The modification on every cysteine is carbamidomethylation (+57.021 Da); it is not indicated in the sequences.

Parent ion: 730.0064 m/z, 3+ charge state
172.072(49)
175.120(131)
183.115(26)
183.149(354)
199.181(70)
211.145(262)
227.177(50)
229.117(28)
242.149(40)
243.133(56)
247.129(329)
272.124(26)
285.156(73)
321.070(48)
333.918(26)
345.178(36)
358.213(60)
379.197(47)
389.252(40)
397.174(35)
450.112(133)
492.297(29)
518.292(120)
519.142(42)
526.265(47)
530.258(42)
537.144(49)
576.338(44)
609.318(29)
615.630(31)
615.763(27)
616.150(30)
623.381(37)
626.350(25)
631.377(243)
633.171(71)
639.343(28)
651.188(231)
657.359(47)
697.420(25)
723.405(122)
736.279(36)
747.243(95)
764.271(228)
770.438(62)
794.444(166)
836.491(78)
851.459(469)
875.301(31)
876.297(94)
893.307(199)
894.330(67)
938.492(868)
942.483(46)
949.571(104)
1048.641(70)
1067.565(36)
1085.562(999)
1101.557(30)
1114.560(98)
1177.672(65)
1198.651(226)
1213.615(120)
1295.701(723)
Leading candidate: CCESNLEPLFSGYIETLR - 0.99
Chemical formula: C94H146N24O32S2 | Calculated monoisotopic mass: 2186.9976 Da | Mass error: -0.1 ppm | Matched intensity: 74% | Cleavages seen: 15 of 17 | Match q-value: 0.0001 | Species: Homo sapiens | Precursor neutral mass: 2186.997 Da
Ion assignments: 1085.562 = y9+; 938.492 = y8+; 1295.701 = y11+; 851.459 = y7+; 183.149 = PL-CO internal; 211.145 = PL internal; 631.377 = y5+; 651.188 = b5+; 764.271 = b6+; 1198.651 = y10+; 893.307 = b7+; 794.444 = y6+; 450.112 = b3+; 175.120 = y1+; 518.292 = y4+; 747.243 = b6-NH3+; 876.297 = b7-NH3+; 633.171 = b5-H2O+; 358.213 = PLF internal; 243.133 = LE internal; 537.144 = b4+; 321.070 = b2+; 519.142 = b4-H2O+; 389.252 = y3+; 736.279 = a6+; 1067.565 = y9-H2O+; 875.301 = b7-H2O+; 639.343 = y11-H2O++

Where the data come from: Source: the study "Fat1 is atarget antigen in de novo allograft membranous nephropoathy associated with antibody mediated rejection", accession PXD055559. Species: Homo sapiens. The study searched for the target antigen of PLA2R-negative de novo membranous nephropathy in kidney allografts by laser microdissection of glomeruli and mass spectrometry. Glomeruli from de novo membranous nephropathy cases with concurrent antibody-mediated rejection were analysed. Recorded for this sample: material: kidney allograft glomeruli (laser-microdissected, FFPE). Enzyme: trypsin. The instrument used was Q Exactive.